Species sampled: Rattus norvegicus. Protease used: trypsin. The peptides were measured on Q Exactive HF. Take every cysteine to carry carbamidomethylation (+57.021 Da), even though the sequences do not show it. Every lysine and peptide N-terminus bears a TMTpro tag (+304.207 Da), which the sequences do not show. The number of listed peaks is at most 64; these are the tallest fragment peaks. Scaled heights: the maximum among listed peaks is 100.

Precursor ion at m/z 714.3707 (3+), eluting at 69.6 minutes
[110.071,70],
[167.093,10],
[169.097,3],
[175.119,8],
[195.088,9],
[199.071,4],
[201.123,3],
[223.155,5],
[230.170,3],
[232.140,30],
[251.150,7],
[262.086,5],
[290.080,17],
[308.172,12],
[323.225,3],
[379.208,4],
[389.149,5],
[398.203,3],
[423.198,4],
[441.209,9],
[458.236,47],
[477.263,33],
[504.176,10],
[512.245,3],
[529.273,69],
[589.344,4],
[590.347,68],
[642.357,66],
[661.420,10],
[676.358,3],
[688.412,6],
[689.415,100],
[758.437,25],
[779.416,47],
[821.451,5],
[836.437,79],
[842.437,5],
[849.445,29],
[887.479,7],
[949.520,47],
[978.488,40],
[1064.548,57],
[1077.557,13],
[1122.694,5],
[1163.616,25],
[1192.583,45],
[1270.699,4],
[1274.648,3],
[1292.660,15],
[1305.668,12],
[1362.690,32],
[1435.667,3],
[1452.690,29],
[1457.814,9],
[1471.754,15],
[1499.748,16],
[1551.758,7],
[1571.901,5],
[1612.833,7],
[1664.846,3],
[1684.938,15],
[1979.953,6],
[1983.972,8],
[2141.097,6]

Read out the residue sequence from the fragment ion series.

Precursor record: m/z 714.3707 | charge 3+ | neutral mass 2140.090 Da.

y series, read from the C-terminus, starting from water plus a proton (19.018):
y1 175.119: +156.101 = R
y2 232.140: +57.021 = G
y4 458.236: +226.096 = a gap (could be E + P, in either order)
y5 529.273: +71.037 = A
y6 642.357: +113.084 = L/I
y7 779.416: +137.059 = H
y8 836.437: +57.021 = G
y9 949.520: +113.083 = L/I
y10 1064.548: +115.028 = D
y11 1163.616: +99.068 = V
y12 1292.660: +129.044 = E
y13 1452.690: +160.030 = C(+57.02)
y14 1551.758: +99.068 = V
y15 1664.846: +113.088 = L/I
Between the last y ion and the whole peptide (MH+): 476.25 = a gap (could be D + G, after taking off the terminal +304.21, in either order)

Starting from a proton (1.007), the b series reads from the N-terminus:
b2 477.263: +476.256 = a gap (could be D + G, after taking off the terminal +304.21, in either order)
b3 590.347: +113.084 = L/I
b4 689.415: +99.068 = V
b5 849.445: +160.030 = C(+57.02)
b6 978.488: +129.043 = E
b7 1077.557: +99.069 = V
b8 1192.583: +115.026 = D
b9 1305.668: +113.085 = L/I
b10 1362.690: +57.022 = G
b11 1499.748: +137.058 = H
b12 1612.833: +113.085 = L/I

Putting the steps together: [476.256]LVCEVDLGHLA[226.096]GR. This is not a full sequence. Leu and Ile weigh the same, so both are written L.

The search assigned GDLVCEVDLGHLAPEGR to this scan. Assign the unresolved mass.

[TMTpro]-GD weighs 476.256, for the gap of 476.256.
PE weighs 226.095, for the gap of 226.096.
Its calculated mass is 2140.091 Da, and the precursor gives 2140.090.

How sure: 99%
Peaks accounted for: {"175.119": "y1", "232.140": "y2", "458.236": "y4", "529.273": "y5", "642.357": "y6", "779.416": "y7", "836.437": "y8", "949.520": "y9", "1064.548": "y10", "1163.616": "y11", "1292.660": "y12", "1452.690": "y13", "1551.758": "y14", "1664.846": "y15", "477.263": "b2", "590.347": "b3", "689.415": "b4", "849.445": "b5", "978.488": "b6", "1077.557": "b7", "1192.583": "b8", "1305.668": "b9", "1362.690": "b10", "1499.748": "b11", "1612.833": "b12", "842.437": "b13++", "441.209": "y4-NH3", "512.245": "y5-NH3", "1274.648": "y12-H2O", "1435.667": "y13-NH3", "661.420": "a4", "821.451": "a5", "1471.754": "a11", "2141.097": "parent", "167.093": "int. GH-CO", "169.097": "int. AP", "195.088": "int. GH", "223.155": "int. HL-CO", "251.150": "int. HL", "262.086": "int. CE-CO", "290.080": "int. CE", "308.172": "int. LGH", "379.208": "int. GHLA", "389.149": "int. VCE", "423.198": "int. DLGH", "504.176": "int. CEVD", "110.071": "immonium H"}